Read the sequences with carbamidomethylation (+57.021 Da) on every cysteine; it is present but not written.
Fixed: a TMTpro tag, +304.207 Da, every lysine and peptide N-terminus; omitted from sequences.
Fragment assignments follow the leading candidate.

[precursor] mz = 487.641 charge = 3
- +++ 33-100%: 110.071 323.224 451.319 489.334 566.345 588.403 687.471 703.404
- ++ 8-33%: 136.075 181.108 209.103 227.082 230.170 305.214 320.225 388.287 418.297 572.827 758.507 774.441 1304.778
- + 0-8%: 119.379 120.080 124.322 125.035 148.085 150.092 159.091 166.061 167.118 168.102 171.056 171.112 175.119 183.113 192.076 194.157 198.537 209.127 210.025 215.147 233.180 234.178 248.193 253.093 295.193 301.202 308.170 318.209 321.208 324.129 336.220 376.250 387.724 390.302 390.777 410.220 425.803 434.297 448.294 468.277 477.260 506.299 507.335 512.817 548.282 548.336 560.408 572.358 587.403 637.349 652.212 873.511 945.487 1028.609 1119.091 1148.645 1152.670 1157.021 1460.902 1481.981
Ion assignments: immonium H (110.07), int(AV) (171.11), int(AH-CO) (181.11), int(AH) (209.10), int(HD) (253.09), intact tag (305.21), int(VAH) (308.17), int(AHD) (324.13), y4++ (387.72), a1 (390.30), b1 (418.30), y1-NH3 (434.30), y1 (451.32), b2 (489.33), y2-H2O (548.34), a3 (560.41), y2 (566.35), b3 (588.40), b4 (687.47), y3 (703.40), b5 (758.51), y4 (774.44), y5 (873.51), prec (1460.90)
Hits:
#1 IAVVAHDK - 0.99
Modified residues: only the fixed ones
Formula: C54[13C]14H115N13[15N]4O17
Bond coverage: 7 of 7

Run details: Peptides were produced with trypsin as the protease. The mass spectrometer used for acquisition was Orbitrap Exploris 480. Processing: isotope clusters collapsed and converted to charge 1; other peaks left as measured.